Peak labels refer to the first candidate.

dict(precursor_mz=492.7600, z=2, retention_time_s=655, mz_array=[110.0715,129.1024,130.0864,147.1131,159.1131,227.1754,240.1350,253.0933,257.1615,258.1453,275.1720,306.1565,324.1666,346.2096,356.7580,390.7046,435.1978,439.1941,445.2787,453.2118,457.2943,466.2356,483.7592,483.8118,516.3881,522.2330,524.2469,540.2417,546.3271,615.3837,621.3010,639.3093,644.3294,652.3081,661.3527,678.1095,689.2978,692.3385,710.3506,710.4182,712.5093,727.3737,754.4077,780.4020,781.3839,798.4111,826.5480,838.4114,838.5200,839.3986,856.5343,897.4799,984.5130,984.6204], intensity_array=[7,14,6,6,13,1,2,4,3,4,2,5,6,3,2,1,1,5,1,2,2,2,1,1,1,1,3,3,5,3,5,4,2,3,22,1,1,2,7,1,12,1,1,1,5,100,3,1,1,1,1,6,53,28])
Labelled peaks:
110.07  Imm-H
129.10  y1-H2O
130.09  y1-NH3
147.11  y1
159.11  a2
253.09  HD internal
257.16  y2-H2O
258.15  y2-NH3
275.17  y2
306.16  b3-H2O
324.17  b3
346.21  y3
390.70  y7-H2O^2
439.19  b4
445.28  y4
453.21  VHDT internal
483.76  precursor-H2O^2
522.23  b5-H2O
540.24  b5
546.33  y5
621.30  b6-H2O
639.31  b6
644.33  y6-NH3
661.35  y6
692.34  b7-H2O
710.35  b7
780.40  y7-H2O
781.38  y7-NH3
798.41  y7
838.41  b8
897.48  y8
984.51  precursor
Suggested sequence: SVHDTVAQK
Est. probability: 0.99
Alternative assignments: -
Monoisotopic mass: 983.5036 Da; Matched intensity: 80%; Cleavages seen: 8 of 8; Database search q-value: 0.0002; From protein: MAGUK p55 subfamily member 7 (MPP7, Q5T2T1); Species: Homo sapiens; Residues the ladder does not order: none

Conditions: Material from Homo sapiens was analysed. Sample details: material: primary tumor tissue (colon); clinical group: colorectal adenocarcinoma; extract: HLA class I peptides (W6/32 immunoprecipitation). The experiment did not involve protease digestion of the sample. The instrument in this experiment was Orbitrap Ascend.